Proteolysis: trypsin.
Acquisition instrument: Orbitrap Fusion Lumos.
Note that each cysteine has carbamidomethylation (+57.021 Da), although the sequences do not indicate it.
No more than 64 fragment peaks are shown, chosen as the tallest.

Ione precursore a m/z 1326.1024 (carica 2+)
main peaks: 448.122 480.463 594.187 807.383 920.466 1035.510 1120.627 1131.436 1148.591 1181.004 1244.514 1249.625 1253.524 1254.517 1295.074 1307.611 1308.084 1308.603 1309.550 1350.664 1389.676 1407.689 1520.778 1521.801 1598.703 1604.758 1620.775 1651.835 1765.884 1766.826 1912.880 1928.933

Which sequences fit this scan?
#1 TYDDLDYNMLGTTLDISAMSFHK [very high, 99%]

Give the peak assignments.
{"y7": 807.383, "y8": 920.466, "y9": 1035.510, "b9": 1131.436, "y10": 1148.591, "b10": 1244.514, "y11": 1249.625, "y12": 1350.664, "y13-H2O": 1389.676, "y13": 1407.689, "y14": 1520.778, "b14-H2O": 1598.703, "y15": 1651.835, "y16": 1765.884, "y17": 1928.933}

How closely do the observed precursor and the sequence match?
Error -1.1 ppm vs. calculated m/z 1326.1038.

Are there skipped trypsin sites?
No site was missed.